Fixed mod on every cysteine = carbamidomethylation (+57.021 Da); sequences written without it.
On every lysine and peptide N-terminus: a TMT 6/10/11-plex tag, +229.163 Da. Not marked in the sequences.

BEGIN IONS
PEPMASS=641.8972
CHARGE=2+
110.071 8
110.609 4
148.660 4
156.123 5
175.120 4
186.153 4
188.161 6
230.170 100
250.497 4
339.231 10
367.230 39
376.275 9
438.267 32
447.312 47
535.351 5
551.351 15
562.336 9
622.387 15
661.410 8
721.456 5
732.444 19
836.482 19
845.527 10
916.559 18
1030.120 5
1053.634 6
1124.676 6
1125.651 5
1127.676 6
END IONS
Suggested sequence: HALAVDAK
Match confidence: firm
Modified residues: only the fixed ones
Formula: C52[13C]8H101N13[15N]2O15
Theoretical neutral mass: 1281.7811 Da
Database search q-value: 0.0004
Protein match: Focal adhesion kinase 1 (PTK2, Q05397)
Position in protein: 1025-1032
Measured neutral mass: 1281.780 Da
Cleavage: one end was not made by the enzyme
Stretches of unproven order: none
Fragment matches: [(110.071, "imm. H"), (230.170, "intact tag"), (339.231, "a1+"), (367.230, "b1+"), (376.275, "y1+"), (438.267, "b2+"), (447.312, "y2+"), (551.351, "b3+"), (562.336, "y3+"), (622.387, "b4+"), (661.410, "y4+"), (721.456, "b5+"), (732.444, "y5+"), (836.482, "b6+"), (845.527, "y6+"), (916.559, "y7+")]

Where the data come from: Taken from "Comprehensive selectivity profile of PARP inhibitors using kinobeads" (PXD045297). The sample comes from Homo sapiens. Sample conditions: material: lysate mix of HEK293, K-562, HepG2 cells and placenta; method: kinobeads pull-down, TMT labelled. Proteolytic enzyme: trypsin.